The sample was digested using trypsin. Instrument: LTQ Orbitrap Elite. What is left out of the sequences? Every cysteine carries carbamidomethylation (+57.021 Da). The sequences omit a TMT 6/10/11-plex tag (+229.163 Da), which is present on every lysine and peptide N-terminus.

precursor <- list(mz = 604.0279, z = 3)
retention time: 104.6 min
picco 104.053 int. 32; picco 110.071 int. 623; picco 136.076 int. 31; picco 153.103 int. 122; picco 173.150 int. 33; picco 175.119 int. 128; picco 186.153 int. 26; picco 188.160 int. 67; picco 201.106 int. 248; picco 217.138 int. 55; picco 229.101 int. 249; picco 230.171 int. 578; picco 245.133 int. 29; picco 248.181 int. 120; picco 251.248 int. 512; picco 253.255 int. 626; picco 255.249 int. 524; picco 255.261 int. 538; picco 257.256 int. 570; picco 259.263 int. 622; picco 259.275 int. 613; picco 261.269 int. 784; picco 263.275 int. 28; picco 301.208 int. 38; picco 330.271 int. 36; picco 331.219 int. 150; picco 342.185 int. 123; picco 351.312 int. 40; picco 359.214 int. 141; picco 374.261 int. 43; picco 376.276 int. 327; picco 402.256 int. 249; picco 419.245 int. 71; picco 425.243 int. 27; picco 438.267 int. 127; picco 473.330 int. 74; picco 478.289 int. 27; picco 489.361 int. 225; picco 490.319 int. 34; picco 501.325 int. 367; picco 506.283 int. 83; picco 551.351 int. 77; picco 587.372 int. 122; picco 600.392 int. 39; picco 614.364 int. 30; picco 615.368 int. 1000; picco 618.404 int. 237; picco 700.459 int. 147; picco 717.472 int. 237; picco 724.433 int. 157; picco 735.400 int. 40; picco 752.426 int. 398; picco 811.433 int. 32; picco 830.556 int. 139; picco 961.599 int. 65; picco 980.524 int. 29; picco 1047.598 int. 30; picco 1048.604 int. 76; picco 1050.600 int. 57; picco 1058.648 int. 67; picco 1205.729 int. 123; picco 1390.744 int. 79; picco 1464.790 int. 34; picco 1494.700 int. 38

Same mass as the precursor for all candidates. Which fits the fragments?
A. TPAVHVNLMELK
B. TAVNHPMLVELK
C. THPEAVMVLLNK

Which one? B, TAVNHPMLVELK. How many b and y ions does each candidate match? 4 for A, 14 for B and 3 for C.

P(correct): 0.99
Marked peaks: {"imm(M)": 104.05, "imm(H)": 110.07, "intact tag": 230.17, "b1": 331.22, "int. PML": 342.19, "a2": 374.26, "y1": 376.28, "b2": 402.26, "b6²⁺": 425.24, "a3": 473.33, "y2": 489.36, "b3": 501.33, "a4": 587.37, "y3-H2O": 600.39, "b4": 615.37, "y3": 618.40, "y4": 717.47, "a5": 724.43, "b5-NH3": 735.40, "b5": 752.43, "y5": 830.56, "y6": 961.60, "b7": 980.52, "y7": 1058.65}